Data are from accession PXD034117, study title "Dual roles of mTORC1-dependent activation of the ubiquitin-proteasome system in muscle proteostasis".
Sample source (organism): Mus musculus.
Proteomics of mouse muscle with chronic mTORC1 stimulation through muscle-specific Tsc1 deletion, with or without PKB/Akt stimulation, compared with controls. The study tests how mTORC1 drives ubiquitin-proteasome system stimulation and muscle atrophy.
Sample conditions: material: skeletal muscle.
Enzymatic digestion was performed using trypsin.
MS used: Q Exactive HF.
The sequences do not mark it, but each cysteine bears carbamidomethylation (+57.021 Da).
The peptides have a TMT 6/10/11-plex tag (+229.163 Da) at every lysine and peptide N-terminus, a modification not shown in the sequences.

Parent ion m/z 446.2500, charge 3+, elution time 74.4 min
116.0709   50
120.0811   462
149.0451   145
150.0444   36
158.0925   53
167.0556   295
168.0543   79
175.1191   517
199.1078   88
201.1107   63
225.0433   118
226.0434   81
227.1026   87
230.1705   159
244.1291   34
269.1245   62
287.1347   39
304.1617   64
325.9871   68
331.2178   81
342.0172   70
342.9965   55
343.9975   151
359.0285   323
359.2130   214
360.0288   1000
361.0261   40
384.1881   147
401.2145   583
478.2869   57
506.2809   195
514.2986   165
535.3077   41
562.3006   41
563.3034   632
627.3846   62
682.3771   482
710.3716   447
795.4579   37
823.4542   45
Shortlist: {"EFGFIIPER": "90%"}
Modified residues: only the fixed ones
Calculated monoisotopic mass: 1335.7390 Da
Error: -8.1 ppm
Explained intensity: 64%
Backbone bonds with an ion: 8 of 8
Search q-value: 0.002
From protein: 5-oxoprolinase (Oplah, Q8K010)
Residues: 619-627
Neutral mass: 1335.728 Da
Stretches of unproven order: none
Explained peaks: y1 = 175.1191 | y2 = 304.1617 | y3 = 401.2145 | y3^2 = 201.1107 | y4 = 514.2986 | y5 = 627.3846 | b1 = 359.2130 | b2 = 506.2809 | b3 = 563.3034 | b4 = 710.3716 | b5 = 823.4542 | y1-NH3 = 158.0925 | y2-NH3 = 287.1347 | y3-NH3 = 384.1881 | a1 = 331.2178 | a2 = 478.2869 | a3 = 535.3077 | a4 = 682.3771 | a5 = 795.4579 | int. PE-CO = 199.1078 | int. PE = 227.1026 | imm. F = 120.0811 | whole tag = 230.1705